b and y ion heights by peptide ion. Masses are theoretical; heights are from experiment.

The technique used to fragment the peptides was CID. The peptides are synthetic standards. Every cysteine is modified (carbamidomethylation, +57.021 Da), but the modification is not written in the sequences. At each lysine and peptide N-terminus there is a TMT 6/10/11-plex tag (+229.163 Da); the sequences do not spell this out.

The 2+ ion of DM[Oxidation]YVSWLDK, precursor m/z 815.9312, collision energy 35
{376.276, 100.00%} "y1"
{1255.587, 60.01%} "b8"
{877.498, 47.00%} "y5"
{754.364, 20.00%} "b4"
{345.197, 18.99%} "b1"
{604.387, 18.99%} "y3"
{790.466, 18.99%} "y4"
{491.303, 18.01%} "y2"
{976.567, 16.00%} "y6"
{1139.630, 12.00%} "y7"
{1140.560, 11.00%} "b7"
{655.296, 10.00%} "b3"
{1286.665, 9.00%} "y8"
{492.233, 7.00%} "b2"
{841.396, 7.00%} "b5"
{1027.476, 7.00%} "b6"

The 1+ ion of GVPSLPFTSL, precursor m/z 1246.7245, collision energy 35
{683.429, 100.00%} "b5"
{861.472, 54.98%} "y8"
{1115.630, 34.01%} "b9"
{570.345, 31.01%} "b4"
{1028.598, 31.01%} "b8"
{564.303, 26.00%} "y5"
{927.550, 22.00%} "b7"
{386.260, 18.99%} "b2"
{677.387, 7.00%} "y6"
{960.540, 6.00%} "y9"
{483.313, 2.00%} "b3"
{780.482, 2.00%} "b6"

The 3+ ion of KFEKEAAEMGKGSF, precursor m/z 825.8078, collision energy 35
{675.423, 100.00%} "b5++"
{710.942, 74.07%} "b6++"
{746.461, 62.94%} "b7++"
{810.982, 59.28%} "b8++"
{855.460, 55.57%} "y6"
{724.419, 51.86%} "y5"
{876.502, 40.75%} "b9++"
{863.539, 37.04%} "b3"
{944.998, 33.33%} "y13++"
{1055.539, 33.33%} "y8"
{1126.576, 33.33%} "y9"
{806.942, 29.64%} "y11++"
{587.428, 25.93%} "b1"
{984.502, 25.93%} "y7"
{610.902, 18.52%} "b4++"
{667.398, 18.52%} "y4"
{734.497, 14.82%} "b2"
{905.013, 14.82%} "b10++"
{871.463, 11.11%} "y12++"
{1083.642, 11.11%} "b11++"
{1255.619, 11.11%} "y10"
{432.273, 7.41%} "b3++"
{528.273, 3.70%} "y8++"
{1349.840, 3.70%} "b5"

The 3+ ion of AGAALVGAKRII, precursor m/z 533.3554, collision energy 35
{613.387, 100.00%} "b5"
{712.456, 63.07%} "b6"
{500.303, 58.45%} "b4"
{599.390, 35.39%} "b9++"
{649.430, 29.23%} "y11++"
{886.604, 23.08%} "y6"
{429.266, 18.46%} "b3"
{585.400, 18.46%} "y9++"
{301.207, 10.77%} "b1"
{443.805, 9.23%} "y6++"
{769.477, 9.23%} "b7"
{985.672, 9.23%} "y7"
{358.229, 6.16%} "b2"
{620.919, 4.62%} "y10++"
{829.582, 4.62%} "y5"
{1098.756, 4.62%} "y8"
{379.776, 3.08%} "y4++"
{415.295, 3.08%} "y5++"
{549.882, 3.08%} "y8++"
{758.545, 3.08%} "y4"
{840.514, 3.08%} "b8"
{245.186, 1.54%} "y2"
{677.440, 1.54%} "b10++"
{1169.793, 1.54%} "y9"

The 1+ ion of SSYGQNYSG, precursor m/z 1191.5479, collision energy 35
{1029.484, 100.00%} "b7"
{866.421, 77.00%} "b6"
{1116.516, 58.01%} "b8"
{752.378, 42.99%} "b5"
{567.298, 20.00%} "b3"
{624.319, 18.99%} "b4"
{404.234, 8.00%} "b2"
{788.321, 2.00%} "y7"
{875.353, 2.00%} "y8"
{568.236, 1.00%} "y5"
{625.258, 1.00%} "y6"

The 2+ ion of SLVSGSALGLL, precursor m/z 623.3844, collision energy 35
{529.355, 100.00%} "b3"
{1001.583, 100.00%} "b9"
{944.561, 54.55%} "b8"
{831.477, 36.38%} "b7"
{717.414, 27.28%} "y8"
{302.207, 18.19%} "y3"
{415.292, 18.19%} "y4"
{760.440, 9.09%} "b6"

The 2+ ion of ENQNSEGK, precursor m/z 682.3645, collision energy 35
{433.297, 100.00%} "y2"
{931.432, 81.01%} "b6"
{1005.516, 70.02%} "y7"
{649.372, 52.98%} "y4"
{715.357, 39.99%} "b4"
{763.415, 37.01%} "y5"
{601.314, 35.01%} "b3"
{359.213, 31.01%} "b1"
{988.453, 30.00%} "b7"
{473.256, 24.00%} "b2"
{562.340, 22.00%} "y3"
{802.389, 18.01%} "b5"
{376.276, 17.00%} "y1"
{891.473, 15.00%} "y6"
{446.240, 2.00%} "y6++"
{503.262, 1.00%} "y7++"

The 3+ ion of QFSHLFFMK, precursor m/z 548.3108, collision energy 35
{365.198, 100.00%} "b4++"
{421.740, 75.00%} "b5++"
{654.385, 73.00%} "y3"
{801.453, 58.98%} "y4"
{507.316, 47.00%} "y2"
{495.274, 46.00%} "b6++"
{568.808, 43.99%} "b7++"
{729.388, 32.01%} "b4"
{376.276, 27.00%} "y1"
{592.329, 15.00%} "b3"
{634.328, 9.00%} "b8++"
{569.818, 6.00%} "y7++"
{914.537, 6.00%} "y5"
{505.297, 5.00%} "b2"
{842.472, 4.00%} "b5"
{358.229, 3.00%} "b1"
{457.772, 3.00%} "y5++"
{526.302, 3.00%} "y6++"
{327.696, 1.00%} "y3++"
{401.230, 1.00%} "y4++"
{643.352, 1.00%} "y8++"